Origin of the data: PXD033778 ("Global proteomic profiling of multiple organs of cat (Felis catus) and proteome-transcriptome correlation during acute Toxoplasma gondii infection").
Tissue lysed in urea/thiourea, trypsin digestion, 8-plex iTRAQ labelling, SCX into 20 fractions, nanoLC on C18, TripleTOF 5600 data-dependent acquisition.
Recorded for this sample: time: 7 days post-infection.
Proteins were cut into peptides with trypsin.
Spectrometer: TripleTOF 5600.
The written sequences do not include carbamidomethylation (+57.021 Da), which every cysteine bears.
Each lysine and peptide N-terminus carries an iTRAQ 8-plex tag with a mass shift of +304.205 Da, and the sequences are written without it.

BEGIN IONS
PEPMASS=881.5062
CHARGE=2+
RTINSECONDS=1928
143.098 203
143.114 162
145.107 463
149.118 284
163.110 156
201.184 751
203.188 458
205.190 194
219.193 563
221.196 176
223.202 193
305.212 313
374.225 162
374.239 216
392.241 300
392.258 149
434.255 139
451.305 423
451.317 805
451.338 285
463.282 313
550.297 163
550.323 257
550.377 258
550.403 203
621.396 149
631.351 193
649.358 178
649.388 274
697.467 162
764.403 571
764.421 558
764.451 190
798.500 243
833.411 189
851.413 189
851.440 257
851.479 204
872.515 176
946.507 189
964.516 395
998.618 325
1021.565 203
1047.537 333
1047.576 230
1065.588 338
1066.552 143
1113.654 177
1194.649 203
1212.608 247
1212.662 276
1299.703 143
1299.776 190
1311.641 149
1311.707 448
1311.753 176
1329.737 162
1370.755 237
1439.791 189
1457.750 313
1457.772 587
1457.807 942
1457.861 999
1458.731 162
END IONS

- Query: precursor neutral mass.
  The calculation (m/z − 1.00728) × 2 returns 1760.998 Da.

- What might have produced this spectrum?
  SASVDSLTFVK
ID confidence: secure, 99%
Next best: n/a

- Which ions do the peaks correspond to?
  451.317 is y1 | 550.377 is y2 | 697.467 is y3 | 798.500 is y4 | 998.618 is y6 | 1113.654 is y7 | 392.241 is b1 | 463.282 is b2 | 550.323 is b3 | 649.388 is b4 | 764.403 is b5 | 851.440 is b6 | 964.516 is b7 | 1065.588 is b8 | 1212.662 is b9 | 1311.707 is b10 | 946.507 is b7-H2O | 1047.576 is b8-H2O | 1194.649 is b9-H2O | 872.515 is precursor-H2O²⁺ | 305.212 is cleaved tag

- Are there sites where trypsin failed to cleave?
  Missed cleavages: none.

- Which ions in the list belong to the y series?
  y1, y2, y3, y4, y6 and y7.

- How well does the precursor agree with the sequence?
  The m/z should be 881.5140 in theory, so the error is -8.8 ppm.